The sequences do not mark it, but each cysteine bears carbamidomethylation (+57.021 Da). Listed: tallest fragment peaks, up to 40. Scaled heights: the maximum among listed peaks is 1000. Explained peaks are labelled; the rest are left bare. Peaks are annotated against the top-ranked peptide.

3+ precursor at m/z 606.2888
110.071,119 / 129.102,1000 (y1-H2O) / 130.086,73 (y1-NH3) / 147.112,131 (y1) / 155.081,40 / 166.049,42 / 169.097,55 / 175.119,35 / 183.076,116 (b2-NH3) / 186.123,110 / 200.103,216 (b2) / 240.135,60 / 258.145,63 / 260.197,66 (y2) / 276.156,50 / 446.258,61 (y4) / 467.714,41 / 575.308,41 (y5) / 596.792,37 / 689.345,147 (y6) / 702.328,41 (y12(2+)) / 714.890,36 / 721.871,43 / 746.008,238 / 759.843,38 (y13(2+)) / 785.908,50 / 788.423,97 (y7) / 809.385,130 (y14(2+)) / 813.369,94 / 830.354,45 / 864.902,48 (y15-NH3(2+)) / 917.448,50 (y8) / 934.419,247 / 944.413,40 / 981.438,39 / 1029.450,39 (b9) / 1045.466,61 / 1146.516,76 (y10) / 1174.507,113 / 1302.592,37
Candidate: AQVDKENDEVNEGELK [confident]
Modifications: none | Formula: C74H121N21O32 | Precursor error: -2.2 ppm | Matched intensity: 58% | Bond coverage: 11 of 15 | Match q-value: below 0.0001 | Measured neutral mass: 1815.845 Da

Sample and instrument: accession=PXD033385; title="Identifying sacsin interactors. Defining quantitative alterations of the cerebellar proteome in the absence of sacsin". Organisms in this study: Homo sapiens and Mus musculus. Experimental condition: strain: C57BL/6; material: cerebellum; genotype: wild type; extract: whole tissue lysate (8 M urea); method: Orbitrap Exploris 480. The digesting enzyme was trypsin. Fragmentation mode: HCD.